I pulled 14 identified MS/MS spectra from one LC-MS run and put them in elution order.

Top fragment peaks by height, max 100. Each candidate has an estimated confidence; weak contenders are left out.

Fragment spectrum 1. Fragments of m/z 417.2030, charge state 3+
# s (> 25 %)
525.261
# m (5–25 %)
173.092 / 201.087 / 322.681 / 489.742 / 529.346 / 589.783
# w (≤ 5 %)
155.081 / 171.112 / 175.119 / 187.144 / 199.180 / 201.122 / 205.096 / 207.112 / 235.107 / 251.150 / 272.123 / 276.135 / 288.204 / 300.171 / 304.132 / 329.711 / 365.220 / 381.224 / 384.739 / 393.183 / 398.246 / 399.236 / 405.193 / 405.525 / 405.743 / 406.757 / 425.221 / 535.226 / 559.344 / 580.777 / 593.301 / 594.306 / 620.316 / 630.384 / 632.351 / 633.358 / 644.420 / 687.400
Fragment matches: 525.261 (y_9^2), 201.087 (b_2), 173.092 (a_2), 489.742 (y_8^2), 589.783 (y_10^2), 175.119 (y_1), 580.777 (y_10-H2O^2), 205.096 (int. GF), 425.221 (y_7^2), 207.112 (int. YA-CO), 272.123 (b_3), 235.107 (int. YA), 171.112 (int. AV)
Rank 1: AEAEGFYAVHR (confidence 98%)
Chemical formula: C56H80N16O17 | Monoisotopic mass: 1248.5887 Da | Explained intensity: 69% | Residues the ladder does not order: G5-H10

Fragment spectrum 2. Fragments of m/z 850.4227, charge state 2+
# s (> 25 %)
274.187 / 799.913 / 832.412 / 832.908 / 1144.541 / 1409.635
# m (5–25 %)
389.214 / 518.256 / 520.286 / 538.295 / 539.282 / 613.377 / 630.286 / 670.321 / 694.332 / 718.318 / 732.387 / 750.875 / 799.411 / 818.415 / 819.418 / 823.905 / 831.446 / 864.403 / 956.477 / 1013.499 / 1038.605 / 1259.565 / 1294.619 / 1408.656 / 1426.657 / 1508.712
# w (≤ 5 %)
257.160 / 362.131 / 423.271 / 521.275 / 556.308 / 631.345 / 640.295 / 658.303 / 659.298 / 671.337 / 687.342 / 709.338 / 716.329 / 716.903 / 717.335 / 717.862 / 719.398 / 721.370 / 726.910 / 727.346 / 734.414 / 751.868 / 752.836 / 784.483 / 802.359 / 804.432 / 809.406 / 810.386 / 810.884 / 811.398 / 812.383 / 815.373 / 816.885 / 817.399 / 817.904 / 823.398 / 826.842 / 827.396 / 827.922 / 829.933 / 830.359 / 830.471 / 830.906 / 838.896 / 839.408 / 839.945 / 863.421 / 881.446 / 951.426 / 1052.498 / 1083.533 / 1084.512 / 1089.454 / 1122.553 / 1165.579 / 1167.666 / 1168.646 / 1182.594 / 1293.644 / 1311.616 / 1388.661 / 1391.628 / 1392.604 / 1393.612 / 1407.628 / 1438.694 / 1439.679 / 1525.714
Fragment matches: 1409.635 (b_13-NH3), 274.187 (y_2), 1144.541 (y_10), 1408.656 (b_13-H2O), 539.282 (b_5-NH3), 819.418 (y_7), 1259.565 (y_11), 1426.657 (b_13), 1013.499 (y_9), 750.875 (y_13^2), 864.403 (b_8-NH3), 956.477 (y_8), 1294.619 (b_12-NH3), 389.214 (y_3), 732.387 (y_6), 630.286 (y_11^2), 670.321 (b_6-NH3), 518.256 (y_4), 538.295 (b_5-H2O), 694.332 (y_12^2), 1508.712 (b_14-NH3), 727.346 (b_7-NH3), 631.345 (y_5), 423.271 (b_4-H2O), 951.426 (b_9-NH3), 556.308 (b_5), 687.342 (b_6), 1525.714 (b_14), 863.421 (b_8-H2O), 1182.594 (b_11), 257.160 (y_2-NH3)
Rank 1: QALKDMGHSTIEDVR (confidence 99%)
Chemical formula: C70H118N22O25S | Monoisotopic mass: 1698.8359 Da | Explained intensity: 54% | Residues the ladder does not order: Q1-A2

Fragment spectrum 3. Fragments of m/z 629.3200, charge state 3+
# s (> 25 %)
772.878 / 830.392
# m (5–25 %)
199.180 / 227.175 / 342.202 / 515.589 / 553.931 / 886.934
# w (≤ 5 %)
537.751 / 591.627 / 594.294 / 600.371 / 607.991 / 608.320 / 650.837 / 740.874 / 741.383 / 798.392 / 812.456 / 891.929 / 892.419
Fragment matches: 830.392 (y_14^2), 772.878 (y_13^2), 553.931 (y_14^3), 515.589 (y_13^3), 342.202 (b_3), 886.934 (y_15^2), 199.180 (a_2), 227.175 (b_2), 537.751 (y_9^2), 594.294 (y_10^2), 798.392 (y_14-CH4SO^2), 608.320 (precursor-CH4SO^3 iso1), 607.991 (precursor-CH4SO^3), 591.627 (y_15^3), 812.456 (b_7), 650.837 (y_11^2), 740.874 (y_13-CH4SO^2)
Rank 1: ILDPM[Oxidation]IIGEEHYNVAR (confidence 90%)
Chemical formula: C83H132N22O26S | Monoisotopic mass: 1884.9404 Da | Explained intensity: 98% | Residues the ladder does not order: P4-M5, G8-R16

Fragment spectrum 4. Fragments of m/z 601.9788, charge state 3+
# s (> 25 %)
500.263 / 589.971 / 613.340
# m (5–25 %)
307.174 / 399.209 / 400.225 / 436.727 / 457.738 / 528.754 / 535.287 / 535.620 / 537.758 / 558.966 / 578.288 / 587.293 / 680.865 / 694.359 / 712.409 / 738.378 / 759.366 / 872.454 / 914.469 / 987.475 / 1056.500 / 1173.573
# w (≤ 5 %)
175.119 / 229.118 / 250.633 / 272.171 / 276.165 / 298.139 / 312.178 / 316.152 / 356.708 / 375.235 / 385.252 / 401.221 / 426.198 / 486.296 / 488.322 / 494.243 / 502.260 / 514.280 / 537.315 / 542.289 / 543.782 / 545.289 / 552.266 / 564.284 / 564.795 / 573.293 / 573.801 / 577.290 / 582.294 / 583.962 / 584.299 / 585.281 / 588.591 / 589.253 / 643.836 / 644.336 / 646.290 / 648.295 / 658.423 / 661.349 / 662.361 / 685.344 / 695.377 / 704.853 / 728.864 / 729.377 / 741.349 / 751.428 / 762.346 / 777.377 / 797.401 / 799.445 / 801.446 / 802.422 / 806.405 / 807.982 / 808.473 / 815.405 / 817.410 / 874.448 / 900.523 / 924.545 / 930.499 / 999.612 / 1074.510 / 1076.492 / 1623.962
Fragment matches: 613.340 (y_5), 759.366 (b_7-H2O), 399.209 (y_3), 558.966 (y_15^3), 738.378 (y_13^2), 307.174 (y_5^2), 400.225 (y_7^2), 537.758 (b_10-H2O^2), 457.738 (y_8^2), 680.865 (y_12^2), 914.469 (y_8), 694.359 (b_13-H2O^2), 1173.573 (b_11-H2O), 712.409 (y_6), 535.620 (y_14^3 iso1), 436.727 (b_8-H2O^2), 872.454 (b_8-H2O), 987.475 (b_9-H2O), 587.293 (b_11-H2O^2), 535.287 (y_14^3), 312.178 (y_2), 1074.510 (b_10-H2O), 799.445 (y_7), 514.280 (y_9^2), 426.198 (b_4-H2O), 806.405 (b_15-H2O^2), 695.377 (y_6-NH3), 644.336 (b_12-H2O^2 iso1), 643.836 (b_12-H2O^2), 729.377 (y_13-H2O^2), 298.139 (int. IDS-H2O), 356.708 (y_6^2), 802.422 (y_14^2), 229.118 (int. ID), 815.405 (b_15^2), 250.633 (y_4^2), 777.377 (b_7), 494.243 (b_9-H2O^2), 316.152 (int. IDS), 175.119 (y_1)
Rank 1: EAKDYGLIDSVITSHR (confidence 99%)
Chemical formula: C78H126N22O27 | Monoisotopic mass: 1802.9163 Da | Explained intensity: 51% | Residues the ladder does not order: Y5-L7

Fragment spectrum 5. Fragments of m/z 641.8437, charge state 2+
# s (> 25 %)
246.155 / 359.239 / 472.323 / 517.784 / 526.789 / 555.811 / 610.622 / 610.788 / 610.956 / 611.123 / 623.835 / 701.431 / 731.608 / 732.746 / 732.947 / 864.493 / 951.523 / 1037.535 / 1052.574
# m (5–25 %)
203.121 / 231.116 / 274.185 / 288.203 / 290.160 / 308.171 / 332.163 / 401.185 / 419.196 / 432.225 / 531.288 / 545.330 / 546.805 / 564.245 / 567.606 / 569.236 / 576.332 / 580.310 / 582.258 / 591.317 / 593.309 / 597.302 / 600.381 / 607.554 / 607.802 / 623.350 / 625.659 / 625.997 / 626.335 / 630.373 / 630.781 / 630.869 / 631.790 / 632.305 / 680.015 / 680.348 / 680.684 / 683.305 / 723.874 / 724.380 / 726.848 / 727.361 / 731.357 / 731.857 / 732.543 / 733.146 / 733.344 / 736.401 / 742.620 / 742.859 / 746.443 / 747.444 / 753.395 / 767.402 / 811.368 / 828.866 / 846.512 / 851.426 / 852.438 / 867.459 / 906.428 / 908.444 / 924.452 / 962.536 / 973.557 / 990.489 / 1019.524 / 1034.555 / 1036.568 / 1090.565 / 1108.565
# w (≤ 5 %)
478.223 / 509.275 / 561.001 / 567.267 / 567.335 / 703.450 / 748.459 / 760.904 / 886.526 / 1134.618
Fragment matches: 1052.574 (y_9), 701.431 (y_6), 526.789 (y_9^2), 246.155 (y_2), 1037.535 (b_9), 517.784 (y_9-H2O^2), 359.239 (y_3), 864.493 (y_7), 951.523 (y_8), 472.323 (y_4), 564.245 (b_5-H2O), 582.258 (b_5), 600.381 (y_5), 1019.524 (b_9-H2O), 332.163 (b_3), 203.121 (a_2), 1108.565 (b_10), 924.452 (b_8), 231.116 (b_2), 1034.555 (y_9-H2O), 401.185 (b_4-H2O), 811.368 (b_7), 683.305 (b_6), 1090.565 (b_10-H2O), 419.196 (b_4), 1134.618 (y_10-NH3)
Rank 1: MVTSYTQLLAR (confidence 99%)
Chemical formula: C56H95N15O17S | Monoisotopic mass: 1281.6751 Da | Explained intensity: 39% | Residues the ladder does not order: M1-V2

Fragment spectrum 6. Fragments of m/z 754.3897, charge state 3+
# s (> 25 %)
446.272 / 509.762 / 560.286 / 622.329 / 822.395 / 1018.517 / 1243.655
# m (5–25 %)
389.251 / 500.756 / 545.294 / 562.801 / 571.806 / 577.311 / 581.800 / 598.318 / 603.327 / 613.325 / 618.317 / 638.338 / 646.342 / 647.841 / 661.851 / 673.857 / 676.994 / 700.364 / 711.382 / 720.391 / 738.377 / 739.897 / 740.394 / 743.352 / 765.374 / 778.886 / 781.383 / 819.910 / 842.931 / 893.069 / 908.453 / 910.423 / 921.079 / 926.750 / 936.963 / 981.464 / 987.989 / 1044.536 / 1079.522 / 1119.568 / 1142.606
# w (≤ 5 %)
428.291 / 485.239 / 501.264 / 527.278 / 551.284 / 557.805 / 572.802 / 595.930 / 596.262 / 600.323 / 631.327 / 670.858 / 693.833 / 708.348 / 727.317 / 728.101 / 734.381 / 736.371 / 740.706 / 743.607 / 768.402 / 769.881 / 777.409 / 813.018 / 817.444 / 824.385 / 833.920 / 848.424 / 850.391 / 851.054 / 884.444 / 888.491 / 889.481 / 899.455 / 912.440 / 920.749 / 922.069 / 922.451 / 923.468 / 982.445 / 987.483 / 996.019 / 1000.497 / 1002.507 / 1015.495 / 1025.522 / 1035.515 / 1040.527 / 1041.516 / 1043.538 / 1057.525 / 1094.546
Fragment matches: 509.762 (y_10^2), 622.329 (b_12^2), 1018.517 (y_10), 560.286 (y_11^2), 1243.655 (b_12), 822.395 (y_8), 446.272 (y_4), 1142.606 (b_11), 720.391 (b_14^2), 613.325 (b_12-H2O^2), 765.374 (y_7), 1119.568 (y_11), 571.806 (b_11^2), 908.453 (b_18^2), 562.801 (b_11-H2O^2), 577.311 (y_5), 598.318 (b_6), 740.394 (b_15-NH3^2), 389.251 (y_3), 739.897 (b_15-H2O^2), 661.851 (b_13-H2O^2), 842.931 (b_17^2), 711.382 (b_14-H2O^2), 500.756 (y_10-H2O^2), 987.989 (b_20^2 iso1), 936.963 (b_19^2), 708.348 (y_6), 777.409 (b_16^2), 899.455 (b_18-H2O^2), 670.858 (b_13^2), 833.920 (b_17-H2O^2), 485.239 (b_5), 987.483 (b_20^2), 1043.538 (b_10), 1035.515 (b_21-NH3^2), 551.284 (y_11-H2O^2), 1000.497 (y_10-H2O), 768.402 (b_16-H2O^2), 1025.522 (b_10-H2O)
Rank 1: AVENAIKTDTVTPVGGMMGTLR (confidence 99%)
Chemical formula: C95H165N27O32S2 | Monoisotopic mass: 2260.1555 Da | Explained intensity: 66% | Residues the ladder does not order: A1-A5, K7-T10, L21-R22

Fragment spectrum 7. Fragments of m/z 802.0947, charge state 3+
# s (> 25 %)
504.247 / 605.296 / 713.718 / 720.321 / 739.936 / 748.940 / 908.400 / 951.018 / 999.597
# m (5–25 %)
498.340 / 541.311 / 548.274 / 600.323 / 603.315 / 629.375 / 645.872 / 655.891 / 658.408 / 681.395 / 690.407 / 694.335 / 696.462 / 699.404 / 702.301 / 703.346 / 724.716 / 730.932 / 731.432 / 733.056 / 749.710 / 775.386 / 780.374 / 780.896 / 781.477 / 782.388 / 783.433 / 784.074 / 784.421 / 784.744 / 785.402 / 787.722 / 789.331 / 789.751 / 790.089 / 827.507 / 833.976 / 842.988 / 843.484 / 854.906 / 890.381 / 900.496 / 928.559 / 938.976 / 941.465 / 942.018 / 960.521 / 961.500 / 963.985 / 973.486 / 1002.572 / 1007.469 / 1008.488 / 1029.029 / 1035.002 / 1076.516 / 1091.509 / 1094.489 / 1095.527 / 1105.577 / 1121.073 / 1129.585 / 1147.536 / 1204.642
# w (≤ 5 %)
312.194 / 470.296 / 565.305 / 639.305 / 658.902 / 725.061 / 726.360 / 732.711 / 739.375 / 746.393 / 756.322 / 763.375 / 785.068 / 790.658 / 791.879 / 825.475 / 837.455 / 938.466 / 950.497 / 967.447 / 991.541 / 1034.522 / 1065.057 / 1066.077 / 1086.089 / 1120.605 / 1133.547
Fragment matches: 908.400 (y_8), 504.247 (y_4), 739.936 (b_14-H2O^2), 951.018 (b_18^2), 720.321 (y_6), 605.296 (y_5), 999.597 (b_9), 748.940 (b_14^2), 900.496 (b_17^2), 703.346 (y_13^2), 655.891 (b_12^2), 1129.585 (b_21^2), 942.018 (b_18-H2O^2), 690.407 (b_13-H2O^2), 890.381 (y_8-H2O), 833.976 (b_16-H2O^2), 1007.469 (y_9), 843.484 (b_16^2 iso1), 694.335 (y_13-H2O^2), 780.374 (y_15-H2O^2), 1121.073 (b_21-NH3^2), 928.559 (b_8), 1094.489 (y_10), 699.404 (b_13^2), 696.462 (b_6), 789.331 (y_7-H2O), 702.301 (y_6-H2O), 827.507 (b_7), 854.906 (y_16^2), 842.988 (b_16^2), 1065.057 (b_20^2), 967.447 (y_18-NH3^2)
Rank 1: VLLKEIMTAPLTSVTSDTPMEK (confidence 99%)
Chemical formula: C105H182N24O35S2 | Monoisotopic mass: 2403.2641 Da | Explained intensity: 55% | Residues the ladder does not order: V1-I6, P10-T12, T15-S16, P19-M20

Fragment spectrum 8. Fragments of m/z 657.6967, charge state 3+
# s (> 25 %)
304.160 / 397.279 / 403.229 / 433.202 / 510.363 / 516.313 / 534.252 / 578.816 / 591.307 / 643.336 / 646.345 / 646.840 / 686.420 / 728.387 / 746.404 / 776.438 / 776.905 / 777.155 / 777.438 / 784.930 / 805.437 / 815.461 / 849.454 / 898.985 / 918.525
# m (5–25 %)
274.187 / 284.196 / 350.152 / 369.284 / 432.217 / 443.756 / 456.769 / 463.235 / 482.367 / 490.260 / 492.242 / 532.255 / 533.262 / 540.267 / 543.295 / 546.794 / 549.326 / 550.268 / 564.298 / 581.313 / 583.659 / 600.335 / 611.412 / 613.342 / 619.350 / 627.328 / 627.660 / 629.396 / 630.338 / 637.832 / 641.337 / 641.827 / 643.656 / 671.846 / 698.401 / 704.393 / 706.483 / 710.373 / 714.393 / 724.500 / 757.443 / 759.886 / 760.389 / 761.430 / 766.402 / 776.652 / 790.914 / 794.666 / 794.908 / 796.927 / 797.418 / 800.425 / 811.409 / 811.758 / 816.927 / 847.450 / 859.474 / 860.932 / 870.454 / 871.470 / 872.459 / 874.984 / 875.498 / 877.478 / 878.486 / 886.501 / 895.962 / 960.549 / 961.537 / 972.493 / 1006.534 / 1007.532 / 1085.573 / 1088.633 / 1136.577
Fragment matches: 784.930 (b_14^2), 643.336 (b_11^2), 403.229 (y_3), 728.387 (b_13^2), 516.313 (y_4), 686.420 (y_6), 849.454 (b_15^2), 534.252 (int. FEKE), 746.404 (b_6), 578.816 (b_10^2), 898.985 (b_16^2), 815.461 (y_7), 274.187 (y_2), 847.450 (y_15-NH3^2), 671.846 (b_12^2), 629.396 (y_5), 543.295 (b_9^2), 613.342 (y_11^2), 886.501 (y_8), 284.196 (int. GIL), 540.267 (int. PEIAE), 443.756 (y_8^2), 972.493 (b_8)
Rank 1: LFEKEVPEIAEGILEVR (confidence 99%)
Chemical formula: C90H147N21O28 | Monoisotopic mass: 1970.0724 Da | Explained intensity: 43% | Residues the ladder does not order: L1-V6, P7-E8

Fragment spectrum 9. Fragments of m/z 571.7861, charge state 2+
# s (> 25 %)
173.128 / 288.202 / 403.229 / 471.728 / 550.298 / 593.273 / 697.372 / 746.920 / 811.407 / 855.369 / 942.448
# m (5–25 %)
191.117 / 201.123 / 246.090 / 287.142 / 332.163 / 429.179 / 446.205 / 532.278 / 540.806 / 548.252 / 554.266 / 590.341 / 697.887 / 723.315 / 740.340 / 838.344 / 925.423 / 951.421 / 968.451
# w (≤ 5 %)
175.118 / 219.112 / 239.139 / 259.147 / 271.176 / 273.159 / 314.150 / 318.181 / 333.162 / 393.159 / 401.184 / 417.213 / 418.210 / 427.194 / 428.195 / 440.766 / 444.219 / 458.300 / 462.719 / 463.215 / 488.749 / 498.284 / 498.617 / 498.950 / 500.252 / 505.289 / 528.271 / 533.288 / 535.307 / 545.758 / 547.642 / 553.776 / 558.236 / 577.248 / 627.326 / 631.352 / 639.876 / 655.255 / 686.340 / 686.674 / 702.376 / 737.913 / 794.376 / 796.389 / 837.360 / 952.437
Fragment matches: 942.448 (y_7), 471.728 (y_7^2), 550.298 (y_4), 811.407 (y_6), 697.372 (y_5), 288.202 (y_2), 403.229 (y_3), 593.273 (b_5), 173.128 (a_2), 855.369 (b_7), 446.205 (b_4), 201.123 (b_2), 332.163 (b_3), 723.315 (b_6-NH3), 429.179 (b_4-NH3), 740.340 (b_6), 838.344 (b_7-NH3), 246.090 (int. MN), 925.423 (y_7-NH3), 968.451 (b_8), 951.421 (b_8-NH3), 175.118 (y_1), 528.271 (y_8^2), 463.215 (y_7-NH3^2), 428.195 (b_4-H2O), 794.376 (y_6-NH3), 462.719 (y_7-H2O^2), 837.360 (b_7-H2O), 393.159 (int. MNF), 418.210 (a_4), 271.176 (y_2-NH3), 314.150 (b_3-H2O)
Rank 1: SLMNFFDLR (confidence 99%)
Chemical formula: C52H79N13O14S | Monoisotopic mass: 1141.5590 Da | Explained intensity: 77% | Residues the ladder does not order: none

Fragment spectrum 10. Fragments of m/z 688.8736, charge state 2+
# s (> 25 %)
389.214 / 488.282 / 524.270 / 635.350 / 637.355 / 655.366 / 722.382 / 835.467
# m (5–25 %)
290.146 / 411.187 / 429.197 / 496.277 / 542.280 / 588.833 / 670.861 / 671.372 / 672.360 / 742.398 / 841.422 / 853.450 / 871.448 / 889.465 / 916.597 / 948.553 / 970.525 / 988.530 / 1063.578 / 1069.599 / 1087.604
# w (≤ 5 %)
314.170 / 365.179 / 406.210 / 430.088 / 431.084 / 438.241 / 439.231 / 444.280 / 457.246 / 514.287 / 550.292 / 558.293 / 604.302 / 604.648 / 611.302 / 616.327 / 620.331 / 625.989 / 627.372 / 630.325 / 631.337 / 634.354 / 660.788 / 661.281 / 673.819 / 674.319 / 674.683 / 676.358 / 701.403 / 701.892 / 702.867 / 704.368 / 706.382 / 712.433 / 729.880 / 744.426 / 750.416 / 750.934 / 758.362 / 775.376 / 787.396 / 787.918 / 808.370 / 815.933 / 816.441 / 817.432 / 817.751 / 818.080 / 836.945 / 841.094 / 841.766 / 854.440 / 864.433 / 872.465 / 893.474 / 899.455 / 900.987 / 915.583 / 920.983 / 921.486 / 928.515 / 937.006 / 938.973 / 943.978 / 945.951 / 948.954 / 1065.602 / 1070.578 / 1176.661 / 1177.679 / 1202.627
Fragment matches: 722.382 (y_6), 835.467 (y_7), 655.366 (b_6), 635.350 (y_5), 488.282 (y_4), 389.214 (y_3), 637.355 (b_6-H2O), 524.270 (b_5-H2O), 542.280 (b_5), 290.146 (y_2), 411.187 (b_4-H2O), 742.398 (b_7), 948.553 (y_8), 1063.578 (y_9), 988.530 (b_9), 970.525 (b_9-H2O), 429.197 (b_4), 1087.604 (b_10), 889.465 (b_8), 588.833 (y_10^2), 871.448 (b_8-H2O), 1069.599 (b_10-H2O), 1202.627 (b_11), 627.372 (a_6), 1176.661 (y_10), 514.287 (a_5), 314.170 (b_3), 704.368 (y_6-H2O)
Rank 1: EALDLLSFVVDR (confidence 99%)
Chemical formula: C62H101N15O20 | Monoisotopic mass: 1375.7347 Da | Explained intensity: 70% | Residues the ladder does not order: E1-A2

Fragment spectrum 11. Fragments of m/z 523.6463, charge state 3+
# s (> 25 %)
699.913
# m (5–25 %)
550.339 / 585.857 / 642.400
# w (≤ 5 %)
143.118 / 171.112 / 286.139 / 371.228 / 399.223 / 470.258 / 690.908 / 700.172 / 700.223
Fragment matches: 699.913 (y_13^2), 585.857 (y_11^2), 642.400 (y_12^2), 550.339 (y_10^2), 286.139 (b_3), 399.223 (b_4), 143.118 (a_2), 171.112 (b_2), 371.228 (y_6-H2O^2), 470.258 (b_5), 690.908 (y_13-H2O^2)
Rank 1: GIDLAVAAVIEELKK (confidence 90%)
Chemical formula: C71H125N17O22 | Monoisotopic mass: 1567.9185 Da | Explained intensity: 99% | Residues the ladder does not order: G1-I2, V6-K15

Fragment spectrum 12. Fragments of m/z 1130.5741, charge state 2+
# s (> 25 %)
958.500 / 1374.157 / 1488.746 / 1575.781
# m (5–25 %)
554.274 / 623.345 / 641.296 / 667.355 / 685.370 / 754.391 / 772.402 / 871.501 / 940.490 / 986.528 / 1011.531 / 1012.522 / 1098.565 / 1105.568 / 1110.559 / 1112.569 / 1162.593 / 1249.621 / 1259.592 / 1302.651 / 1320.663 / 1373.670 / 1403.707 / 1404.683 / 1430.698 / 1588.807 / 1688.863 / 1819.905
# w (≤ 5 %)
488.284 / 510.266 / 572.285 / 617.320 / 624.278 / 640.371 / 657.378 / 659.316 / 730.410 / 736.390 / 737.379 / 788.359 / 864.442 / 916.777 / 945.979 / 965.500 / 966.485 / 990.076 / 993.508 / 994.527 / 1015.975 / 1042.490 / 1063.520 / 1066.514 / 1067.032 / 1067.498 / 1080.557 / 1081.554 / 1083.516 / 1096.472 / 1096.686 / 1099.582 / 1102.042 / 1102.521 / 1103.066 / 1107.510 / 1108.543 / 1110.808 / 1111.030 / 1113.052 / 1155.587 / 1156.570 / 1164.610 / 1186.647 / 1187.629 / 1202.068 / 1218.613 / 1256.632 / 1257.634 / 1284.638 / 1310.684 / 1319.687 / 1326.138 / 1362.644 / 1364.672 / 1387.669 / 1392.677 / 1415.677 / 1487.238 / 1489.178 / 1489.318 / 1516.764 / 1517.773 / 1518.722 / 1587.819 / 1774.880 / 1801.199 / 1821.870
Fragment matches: 1488.746 (y_14), 1575.781 (y_15), 958.500 (y_8), 1249.621 (y_11), 1162.593 (y_10), 754.391 (b_9-H2O), 772.402 (b_9), 1302.651 (b_15), 685.370 (b_8), 1688.863 (y_16), 1098.565 (b_13), 1011.531 (b_12), 667.355 (b_8-H2O), 1320.663 (y_12), 1105.568 (y_9), 554.274 (b_7-H2O), 940.490 (b_11), 1819.905 (y_17), 1284.638 (b_15-H2O), 572.285 (b_7), 993.508 (b_12-H2O), 617.320 (y_5), 657.378 (a_8), 1081.554 (b_13-H2O iso1), 1080.557 (b_13-H2O), 945.979 (y_18^2), 488.284 (y_4), 730.410 (y_6), 1155.587 (b_14)
Rank 1: AGAGIAMLSPAASGFPMLEELAR (confidence 99%)
Chemical formula: C99H162N26O30S2 | Monoisotopic mass: 2259.1392 Da | Explained intensity: 57% | Residues the ladder does not order: A1-I5, P10-A11, P16-M17, E20-R23

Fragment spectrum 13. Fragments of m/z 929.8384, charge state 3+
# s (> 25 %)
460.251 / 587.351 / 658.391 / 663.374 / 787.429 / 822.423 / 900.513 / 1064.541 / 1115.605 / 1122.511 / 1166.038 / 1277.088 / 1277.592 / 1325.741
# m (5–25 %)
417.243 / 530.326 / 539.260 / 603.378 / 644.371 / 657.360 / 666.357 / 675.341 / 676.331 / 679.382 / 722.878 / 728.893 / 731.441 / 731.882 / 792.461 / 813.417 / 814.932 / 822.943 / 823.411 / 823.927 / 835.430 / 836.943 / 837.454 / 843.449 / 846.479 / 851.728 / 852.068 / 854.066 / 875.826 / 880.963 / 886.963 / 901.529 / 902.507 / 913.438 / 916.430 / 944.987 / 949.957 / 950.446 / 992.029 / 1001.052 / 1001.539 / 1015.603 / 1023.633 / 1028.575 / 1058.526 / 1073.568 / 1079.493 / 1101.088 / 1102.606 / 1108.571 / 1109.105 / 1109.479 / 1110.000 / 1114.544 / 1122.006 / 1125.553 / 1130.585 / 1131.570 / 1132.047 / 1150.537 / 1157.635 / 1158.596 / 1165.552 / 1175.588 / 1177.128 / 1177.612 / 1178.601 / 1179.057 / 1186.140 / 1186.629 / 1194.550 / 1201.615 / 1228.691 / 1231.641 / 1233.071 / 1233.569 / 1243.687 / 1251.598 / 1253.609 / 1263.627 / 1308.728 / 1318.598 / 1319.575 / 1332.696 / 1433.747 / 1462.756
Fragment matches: 1325.741 (y_12), 663.374 (y_12^2), 787.429 (y_7), 587.351 (y_5), 658.391 (y_6), 900.513 (y_8), 1115.605 (y_10), 1462.756 (b_14), 731.882 (b_14^2), 886.963 (y_17^2), 417.243 (y_3), 1177.612 (b_23-NH3^2), 1001.052 (b_19^2), 1108.571 (y_21-NH3^2), 722.878 (b_14-H2O^2), 902.507 (b_8), 1028.575 (y_9), 1101.088 (b_21^2), 1177.128 (b_23-H2O^2), 1102.606 (b_10), 728.893 (y_13^2), 992.029 (b_19-H2O^2), 657.360 (b_13-H2O^2), 1186.140 (b_23^2), 1308.728 (y_12-NH3), 843.449 (y_16^2), 530.326 (y_4), 836.943 (b_16^2), 666.357 (b_13^2), 1228.691 (y_11), 814.932 (y_15^2)
Rank 1: LLKEAFAEISGATMPLSQIEAGLLER (confidence 99%)
Chemical formula: C124H207N31O39S | Monoisotopic mass: 2786.4888 Da | Explained intensity: 39% | Residues the ladder does not order: L1-E8, A12-T13, L24-R26

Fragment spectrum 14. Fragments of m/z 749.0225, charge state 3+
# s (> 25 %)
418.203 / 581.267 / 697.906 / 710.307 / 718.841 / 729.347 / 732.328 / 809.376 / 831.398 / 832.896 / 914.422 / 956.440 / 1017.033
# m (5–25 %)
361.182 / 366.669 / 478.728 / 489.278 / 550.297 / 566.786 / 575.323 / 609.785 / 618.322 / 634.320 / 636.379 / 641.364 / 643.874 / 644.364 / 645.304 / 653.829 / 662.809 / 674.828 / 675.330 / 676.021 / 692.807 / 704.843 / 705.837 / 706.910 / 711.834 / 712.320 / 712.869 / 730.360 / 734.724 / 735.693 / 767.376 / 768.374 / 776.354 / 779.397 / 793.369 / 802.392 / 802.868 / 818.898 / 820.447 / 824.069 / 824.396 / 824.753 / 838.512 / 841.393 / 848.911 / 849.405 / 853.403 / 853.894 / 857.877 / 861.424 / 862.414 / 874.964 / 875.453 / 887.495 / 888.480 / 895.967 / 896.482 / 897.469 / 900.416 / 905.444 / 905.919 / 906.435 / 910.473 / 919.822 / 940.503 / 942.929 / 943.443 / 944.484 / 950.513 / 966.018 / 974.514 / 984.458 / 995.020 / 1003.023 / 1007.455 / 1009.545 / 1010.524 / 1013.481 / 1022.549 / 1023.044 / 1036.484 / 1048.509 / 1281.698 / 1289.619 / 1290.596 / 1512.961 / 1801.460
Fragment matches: 710.307 (y_6), 581.267 (y_5), 418.203 (y_4), 809.376 (y_7), 832.896 (b_14^2), 718.841 (b_12^2), 956.440 (y_8), 914.422 (b_15^2), 1007.455 (b_17^2), 768.374 (b_13^2), 645.304 (b_11^2), 361.182 (y_3), 942.929 (b_16^2), 478.728 (y_8^2), 824.396 (b_14-NH3^2), 905.919 (b_15-NH3^2), 861.424 (b_7), 609.785 (b_10^2), 1289.619 (b_11), 984.458 (y_17-H2O^2), 974.514 (b_8), 1048.509 (y_18-H2O^2)
Rank 1: MKELMDILEDAFVEYGEGR (confidence 99%)
Chemical formula: C98H153N23O33S2 | Monoisotopic mass: 2244.0443 Da | Explained intensity: 39% | Residues the ladder does not order: M1-I7, E9-D10, G18-R19

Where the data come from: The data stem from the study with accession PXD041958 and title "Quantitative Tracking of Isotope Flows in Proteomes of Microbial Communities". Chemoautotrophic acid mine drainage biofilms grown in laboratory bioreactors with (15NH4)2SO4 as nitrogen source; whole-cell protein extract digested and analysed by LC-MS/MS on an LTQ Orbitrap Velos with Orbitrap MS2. Conditions of this sample: organism: acid mine drainage microbial community; material: biofilm; time: time point 0; setting: laboratory bioreactor, 40 °C, aerobic. The protein sample was treated with trypsin for digestion. The instrument was LTQ Orbitrap Velos, and the fragmentation method was CID.